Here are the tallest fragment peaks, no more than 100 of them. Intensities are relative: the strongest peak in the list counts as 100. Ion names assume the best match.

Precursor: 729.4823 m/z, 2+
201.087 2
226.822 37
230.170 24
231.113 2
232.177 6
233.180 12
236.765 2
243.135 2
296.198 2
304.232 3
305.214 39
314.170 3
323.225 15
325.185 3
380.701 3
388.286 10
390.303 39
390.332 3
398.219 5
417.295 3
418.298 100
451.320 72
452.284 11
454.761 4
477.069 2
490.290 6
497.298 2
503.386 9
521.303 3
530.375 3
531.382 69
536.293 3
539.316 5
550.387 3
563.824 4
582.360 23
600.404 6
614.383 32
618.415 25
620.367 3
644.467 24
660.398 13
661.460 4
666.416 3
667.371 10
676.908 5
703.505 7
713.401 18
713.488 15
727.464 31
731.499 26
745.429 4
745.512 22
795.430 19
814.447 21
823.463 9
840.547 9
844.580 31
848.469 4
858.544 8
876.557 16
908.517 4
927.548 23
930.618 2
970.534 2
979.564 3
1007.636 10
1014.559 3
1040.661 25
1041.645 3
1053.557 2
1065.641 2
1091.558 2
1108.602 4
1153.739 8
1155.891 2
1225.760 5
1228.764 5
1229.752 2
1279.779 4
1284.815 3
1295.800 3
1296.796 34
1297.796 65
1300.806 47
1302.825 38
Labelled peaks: 451.32 y1, 614.38 y2, 727.46 y3, 840.55 y4, 1040.66 y6, 418.30 b1, 531.38 b2, 618.42 b3, 731.50 b4, 844.58 b5, 1007.64 b6, 600.40 b3-H2O, 713.49 b4-H2O, 390.30 a1, 503.39 a2, 703.51 a4, 305.21 tag ion
Candidate: [TMTpro]-IISILYK[TMTpro], firm, 98%
PTMs: a TMTpro tag on the N-terminus and a TMTpro tag on K7
Chemical formula: C58[13C]14H122N10[15N]4O16
Calculated monoisotopic mass: 1456.9514 Da
Mass error: -0.9 ppm
Explained intensity: 45%
Bond coverage: 6 of 6
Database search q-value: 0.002
Source protein: Glutathionylspermidine synthase pre-ATP-grasp-like domain-containing protein (Bd3526, Q6MHL5)
Position in protein: 50-56
Probably mixed in: [TMTpro]-LILTMMK[TMTpro] (2+, m/z 729.46): 582.36 y2, 644.47 b3, 713.40 y3, 745.51 b4, 814.45 y4, 876.56 b5

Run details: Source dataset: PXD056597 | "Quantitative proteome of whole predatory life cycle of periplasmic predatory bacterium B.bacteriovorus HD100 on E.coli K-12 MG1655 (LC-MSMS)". Sample source (organism): Bdellovibrio bacteriovorus HD100. The sample: strain: HD100 and K-12 MG1655; material: cell pellet; genotype: wild type; medium: Ca/HEPES buffer. The proteins were cleaved with trypsin. The measurements were made on Orbitrap Fusion Lumos.